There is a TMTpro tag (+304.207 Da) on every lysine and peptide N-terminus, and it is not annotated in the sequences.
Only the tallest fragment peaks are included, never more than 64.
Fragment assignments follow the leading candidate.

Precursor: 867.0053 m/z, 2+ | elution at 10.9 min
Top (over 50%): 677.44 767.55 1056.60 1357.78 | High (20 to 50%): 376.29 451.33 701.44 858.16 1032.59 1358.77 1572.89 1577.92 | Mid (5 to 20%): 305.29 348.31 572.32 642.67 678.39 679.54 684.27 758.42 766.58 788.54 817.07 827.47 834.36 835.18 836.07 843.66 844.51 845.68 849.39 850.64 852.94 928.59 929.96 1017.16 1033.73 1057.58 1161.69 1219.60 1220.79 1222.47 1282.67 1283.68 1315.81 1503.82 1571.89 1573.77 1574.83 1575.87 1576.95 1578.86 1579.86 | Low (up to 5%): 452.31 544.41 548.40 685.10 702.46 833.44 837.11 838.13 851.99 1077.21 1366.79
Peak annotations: 348.31 -> a1, 376.29 -> b1, 451.33 -> y1, 452.31 -> y1 13C, 544.41 -> a3, 572.32 -> b3, 677.44 -> y3, 678.39 -> y3 13C, 701.44 -> b4, 702.46 -> b4 13C, 758.42 -> b5, 788.54 -> y4-NH3, 844.51 -> y5-H2O, 858.16 -> precursor-H2O^2, 928.59 -> b7, 1032.59 -> y7, 1033.73 -> y7 13C, 1056.60 -> b8, 1057.58 -> b8 13C, 1161.69 -> y8, 1282.67 -> b10, 1283.68 -> b10 13C, 1357.78 -> y10, 1358.77 -> y10 13C
What it could be:
1. APVEGIGQPEK	0.99
PTMs: only the fixed ones | Elemental formula: C65[13C]14H131N15[15N]4O23 | Precursor error: -3.2 ppm | Matched intensity: 54% | Bond coverage: 7 of 10 | Protein match: SPRY domain-containing protein 4 (SPRYD4, Q8WW59) | Position in protein: 140-150

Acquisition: The biological source of the sample is Homo sapiens. Recorded for this sample: strain: HEK293T; material: cultured cells; extract: AHA-labelled newly synthesized proteins, streptavidin enrichment. Digestion: trypsin. Setup: Orbitrap Fusion Lumos, CID. Fragment tolerance: 0.5 m/z.